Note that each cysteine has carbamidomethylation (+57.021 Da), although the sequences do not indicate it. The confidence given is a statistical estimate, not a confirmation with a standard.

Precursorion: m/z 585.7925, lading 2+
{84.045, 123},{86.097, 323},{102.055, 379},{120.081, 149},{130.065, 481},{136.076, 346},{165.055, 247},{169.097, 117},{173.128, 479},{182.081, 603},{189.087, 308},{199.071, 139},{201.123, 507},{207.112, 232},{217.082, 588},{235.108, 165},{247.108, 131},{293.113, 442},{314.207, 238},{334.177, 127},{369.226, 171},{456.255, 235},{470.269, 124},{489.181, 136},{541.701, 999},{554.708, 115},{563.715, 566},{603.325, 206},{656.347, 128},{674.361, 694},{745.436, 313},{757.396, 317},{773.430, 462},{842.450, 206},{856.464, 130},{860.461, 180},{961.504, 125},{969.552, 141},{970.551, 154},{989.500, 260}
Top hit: RALDFAVSEY
Certainty: confident, 99%
Modifications: none | Chemical formula: C53H79N13O17 | Mass error: -1.1 ppm | Matched intensity: 44% | Bond coverage: 6 of 9 | Source protein: Cystatin-C (Cst3, P21460) | Measured neutral mass: 1169.570 Da | Termini: one end was not made by the enzyme | Order not shown by the fragments: R1-D4
Marked peaks:
ion	m/z
imm E-H2O	84.045
imm L/I	86.097
imm E	102.055
imm F	120.081
imm Y	136.076
y1	182.081
y2-H2O	293.113
b4	456.255
b5	603.325
b6-H2O	656.347
b6	674.361
a7	745.436
b7	773.430
b8-H2O	842.450
b8	860.461
a9	961.504
b9	989.500

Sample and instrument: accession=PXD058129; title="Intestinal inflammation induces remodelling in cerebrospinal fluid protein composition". The material is from Mus musculus. CSF (20 µL) enriched with PreOmics ENRICH-iST kit, trypsin digestion, desalting; EASY-nLC 1000 C18 column, 100 min gradient, Q Exactive data-dependent acquisition, label-free. Recorded for this sample: material: cerebrospinal fluid; extract: ENRICH-iST bead enrichment. The proteins underwent trypsin digestion. The instrument was Q Exactive.